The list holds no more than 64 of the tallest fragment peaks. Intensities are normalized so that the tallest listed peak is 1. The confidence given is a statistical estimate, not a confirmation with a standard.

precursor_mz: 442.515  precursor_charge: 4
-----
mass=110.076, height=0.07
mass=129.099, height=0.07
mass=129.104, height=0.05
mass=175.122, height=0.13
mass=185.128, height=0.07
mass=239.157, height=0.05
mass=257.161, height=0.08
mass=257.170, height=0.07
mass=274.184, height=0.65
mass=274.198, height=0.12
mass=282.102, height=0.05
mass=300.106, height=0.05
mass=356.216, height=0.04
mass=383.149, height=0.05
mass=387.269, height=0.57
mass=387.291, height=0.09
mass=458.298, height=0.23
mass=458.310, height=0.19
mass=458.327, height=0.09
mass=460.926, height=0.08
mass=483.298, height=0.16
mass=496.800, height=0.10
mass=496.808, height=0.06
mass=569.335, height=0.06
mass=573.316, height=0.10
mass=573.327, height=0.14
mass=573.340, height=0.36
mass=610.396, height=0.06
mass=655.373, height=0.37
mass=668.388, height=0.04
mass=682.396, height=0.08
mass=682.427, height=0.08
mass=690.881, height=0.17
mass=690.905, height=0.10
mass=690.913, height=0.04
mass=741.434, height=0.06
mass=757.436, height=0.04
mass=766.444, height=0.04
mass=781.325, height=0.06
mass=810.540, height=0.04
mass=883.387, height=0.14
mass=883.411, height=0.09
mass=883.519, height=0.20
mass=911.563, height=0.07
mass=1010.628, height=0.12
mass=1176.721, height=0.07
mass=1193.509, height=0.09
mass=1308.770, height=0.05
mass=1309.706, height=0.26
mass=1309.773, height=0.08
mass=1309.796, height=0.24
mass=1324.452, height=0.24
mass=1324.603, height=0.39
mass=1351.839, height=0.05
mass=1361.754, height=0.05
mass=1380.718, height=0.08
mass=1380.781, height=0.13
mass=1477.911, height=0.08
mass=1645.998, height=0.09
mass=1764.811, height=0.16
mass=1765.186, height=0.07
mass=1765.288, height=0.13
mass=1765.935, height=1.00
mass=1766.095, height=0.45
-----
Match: TPKLEIKVTPSDAIVR [99%]
Mods: none
Elemental formula: C79H139N21O24
Calculated mass: 1766.0302 Da
Matched intensity: 34%
Bonds covered: 8 of 15
From protein: B-cell receptor CD22 (CD22, P20273)
Protein positions: 241-256
Neutral mass: 1766.031 Da
Residues whose order the peaks leave open: T1-E5, K7-T9, P10-S11
Labelled peaks:
  274.184 y2+
  387.269 y3+
  655.373 b12++
  573.340 y5+
  458.310 y4+
  690.881 b13++
  1380.781 b13+
  175.122 y1+
  1010.628 b9+
  682.427 b6+
  257.161 y2-NH3+
  1309.773 y12-H2O+
  460.926 b13+++
  1176.721 b11-H2O+
  569.335 b5+
  496.808 b9-H2O++

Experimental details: The sample was taken from Homo sapiens. The sample: run type: fraction series; strain: IHW09052; material: HLA-homozygous B lymphoblastoid cells; medium: RPMI with 15% fetal bovine serum and sodium pyruvate; extract: HLA-DQ-bound peptides (SPVL3 antibody affinity eluate); fraction: RP-HPLC fraction 20. Digestion enzyme: none used. The peptides were measured on TripleTOF 5600.